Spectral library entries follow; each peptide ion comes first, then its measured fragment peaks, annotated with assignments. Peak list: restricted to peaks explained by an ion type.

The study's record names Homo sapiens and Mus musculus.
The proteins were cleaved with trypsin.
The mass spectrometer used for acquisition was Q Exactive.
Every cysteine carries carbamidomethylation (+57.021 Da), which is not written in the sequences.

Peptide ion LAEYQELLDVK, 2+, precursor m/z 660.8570
129.10 [20.8%] <y1-H2O>
130.09 [7.2%] <y1-NH3>
136.08 [24.6%] <immonium Y>
147.11 [22.3%] <y1>
157.13 [68.2%] <a2>
185.13 [100.0%] <b2>
201.09 [22.1%] <int AE>
201.12 [10.5%] <int LD-CO>
229.12 [3.6%] <int LD>
243.14 [4.0%] <int EL>
246.18 [61.3%] <y2>
286.18 [5.9%] <a3>
292.13 [18.6%] <int YQ>
314.17 [37.6%] <b3>
361.21 [48.2%] <y3>
403.16 [12.9%] <int EYQ-H2O>
413.74 [6.7%] <y7-H2O(2+)>
421.17 [8.1%] <int EYQ>
474.29 [15.2%] <y4>
587.37 [40.4%] <y5>
716.42 [48.2%] <y6>
827.46 [28.8%] <y7-NH3>
844.47 [31.7%] <y7>
1007.53 [81.9%] <y8>
1136.58 [53.2%] <y9>
1207.63 [37.1%] <y10>
Confidence: 99%